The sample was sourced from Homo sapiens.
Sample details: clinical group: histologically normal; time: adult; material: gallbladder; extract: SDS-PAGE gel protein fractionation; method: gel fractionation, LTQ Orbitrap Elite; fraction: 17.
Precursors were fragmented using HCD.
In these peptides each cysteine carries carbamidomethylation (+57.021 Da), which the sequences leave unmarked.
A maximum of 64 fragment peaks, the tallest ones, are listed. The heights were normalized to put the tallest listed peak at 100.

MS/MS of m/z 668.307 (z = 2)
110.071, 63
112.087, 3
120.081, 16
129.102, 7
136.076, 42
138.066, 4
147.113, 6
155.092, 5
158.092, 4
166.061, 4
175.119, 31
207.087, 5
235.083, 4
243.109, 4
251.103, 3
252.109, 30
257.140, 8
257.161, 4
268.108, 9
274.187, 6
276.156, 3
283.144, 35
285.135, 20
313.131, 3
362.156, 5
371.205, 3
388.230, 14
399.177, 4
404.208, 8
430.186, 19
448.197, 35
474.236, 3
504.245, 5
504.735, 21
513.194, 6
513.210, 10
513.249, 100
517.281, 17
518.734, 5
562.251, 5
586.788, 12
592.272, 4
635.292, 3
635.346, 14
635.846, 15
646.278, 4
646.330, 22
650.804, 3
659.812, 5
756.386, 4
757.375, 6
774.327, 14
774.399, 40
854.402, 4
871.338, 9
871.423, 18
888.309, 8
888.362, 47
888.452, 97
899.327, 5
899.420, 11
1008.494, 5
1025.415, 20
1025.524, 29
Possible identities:
#1 YFHNQEENVR [firm, 99%]
Molecular formula: C58H82N18O19
Theoretical neutral mass: 1334.6004 Da
Stretches of unproven order: Y1-H3, N4-E7
Interpreted peaks:
imm(H)	110.07
imm(R-NH3)	112.09
imm(F)	120.08
imm(Y)	136.08
y1-NH3	158.09
y1	175.12
internal NQ	243.11
internal HN	252.11
internal FH-CO	257.14
y2-NH3	257.16
y2	274.19
a2	283.14
internal FH	285.14
y3-NH3	371.21
y3	388.23
internal FHN	399.18
b3-H2O	430.19
b3	448.20